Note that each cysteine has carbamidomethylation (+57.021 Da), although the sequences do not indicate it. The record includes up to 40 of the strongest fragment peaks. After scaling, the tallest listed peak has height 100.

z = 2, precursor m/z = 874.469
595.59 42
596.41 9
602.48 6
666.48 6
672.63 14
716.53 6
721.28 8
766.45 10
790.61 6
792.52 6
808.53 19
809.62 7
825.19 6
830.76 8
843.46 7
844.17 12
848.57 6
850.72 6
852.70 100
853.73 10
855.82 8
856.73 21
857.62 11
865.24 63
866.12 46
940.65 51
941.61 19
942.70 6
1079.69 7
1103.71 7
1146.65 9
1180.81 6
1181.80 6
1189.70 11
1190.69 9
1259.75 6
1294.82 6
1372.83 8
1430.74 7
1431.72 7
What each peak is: 602.48 (y5); 843.46 (y7 +LQ); 940.65 (y8 +P); 808.53 (b7); 1146.65 (b10 +PLQ); 1259.75 (b11 +L); 1372.83 (b12 +L); 1079.69 (y9-NH3); 1180.81 (y10-NH3); 1294.82 (y11-NH3); 865.24 (precursor-H2O++); 809.62 (b7 isotope); 941.61 (y8 isotope)
Leading candidate: TYATNTRPLQLLNSR
Conf.: very likely, 90%
Modifications: none; Calculated monoisotopic mass: 1746.9377 Da; Backbone bonds with an ion: 5 of 14; Protein: Carbonic anhydrase (CAH3, Q39588); Residues: 290-304; Organism: Chlamydomonas reinhardtii; Precursor neutral mass: 1746.923 Da; Residues whose order the peaks leave open: T1-R7, L9-Q10, N13-R15

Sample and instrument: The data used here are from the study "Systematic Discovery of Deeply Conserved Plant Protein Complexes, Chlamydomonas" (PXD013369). organism=Chlamydomonas reinhardtii. Recorded for this sample: run type: fraction series; strain: UTEX 2337 (cell wall-less); material: whole cells; extract: nuclear extract (CelLytic PN kit); method: size exclusion fractionation (BioSep-SEC-s4000), Orbitrap Fusion; fraction: 34. Digestion of the proteins employed trypsin. Fragments were measured at unit resolution, so match them within 0.5 m/z.